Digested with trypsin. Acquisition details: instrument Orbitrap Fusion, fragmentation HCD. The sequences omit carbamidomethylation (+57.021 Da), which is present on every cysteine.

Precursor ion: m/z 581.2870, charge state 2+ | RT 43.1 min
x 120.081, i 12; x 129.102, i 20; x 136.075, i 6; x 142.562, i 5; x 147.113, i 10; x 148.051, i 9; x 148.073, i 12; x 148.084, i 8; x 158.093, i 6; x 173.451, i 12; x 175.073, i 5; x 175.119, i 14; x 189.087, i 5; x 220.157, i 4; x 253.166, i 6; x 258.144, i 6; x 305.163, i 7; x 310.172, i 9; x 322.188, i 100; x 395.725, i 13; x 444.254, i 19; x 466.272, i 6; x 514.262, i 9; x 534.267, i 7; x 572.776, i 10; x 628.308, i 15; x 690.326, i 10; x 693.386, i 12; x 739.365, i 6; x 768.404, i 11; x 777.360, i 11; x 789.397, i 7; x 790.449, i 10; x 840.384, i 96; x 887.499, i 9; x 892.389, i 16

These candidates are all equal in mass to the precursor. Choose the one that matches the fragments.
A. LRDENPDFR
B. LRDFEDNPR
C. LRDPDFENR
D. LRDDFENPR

The peptide is LRDENPDFR (A).

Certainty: 0.99
Explained peaks: y1 (175.12), y2 (322.19), y4 (534.27), y6 (777.36), y7 (892.39), b4 (514.26), b5 (628.31), b7 (840.38), y1-NH3 (158.09), y2-NH3 (305.16), b2-NH3 (253.17), prec-NH3++ (572.78), imm. F (120.08)